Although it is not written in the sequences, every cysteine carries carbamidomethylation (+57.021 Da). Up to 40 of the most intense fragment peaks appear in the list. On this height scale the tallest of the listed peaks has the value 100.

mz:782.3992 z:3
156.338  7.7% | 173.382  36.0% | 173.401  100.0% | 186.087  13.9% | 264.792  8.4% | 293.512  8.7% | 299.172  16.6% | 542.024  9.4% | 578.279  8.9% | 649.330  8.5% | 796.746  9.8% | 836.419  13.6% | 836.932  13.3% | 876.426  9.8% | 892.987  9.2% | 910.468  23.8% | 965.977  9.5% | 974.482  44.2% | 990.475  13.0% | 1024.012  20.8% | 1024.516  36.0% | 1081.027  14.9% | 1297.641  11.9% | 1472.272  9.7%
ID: ANLVEFAFGVHGINPWYGTPR
Probability correct: 0.90
Other possibilities: -
Modified residues: none
Elemental formula: C111H157N29O28
Matched intensity: 43%
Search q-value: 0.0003
Protein's organism: Ferrimicrobium acidiphilum
Observed mass: 2344.176 Da
Residues whose order the peaks leave open: A1-N2, E5-F6, A7-V10, H11-I13, P15-R21
Ions assigned: 876.426 -> y7+, 990.475 -> y8+, 1297.641 -> y11+, 649.330 -> y11++, 836.419 -> y15++, 974.482 -> y17++, 1024.012 -> y18++, 186.087 -> b2+, 299.172 -> b3+, 965.977 -> y17-NH3++, 1024.516 -> y18++ isotope

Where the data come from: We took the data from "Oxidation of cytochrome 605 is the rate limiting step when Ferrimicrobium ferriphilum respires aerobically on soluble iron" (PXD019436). Sample from Ferrimicrobium acidiphilum DSM 19497. Recorded for this sample: run type: fraction series; strain: DSM 19497; material: cells; fraction: basic reverse phase fraction 07. Enzymatic digestion was performed using trypsin. Spectra from Orbitrap Fusion, fragmentation method HCD.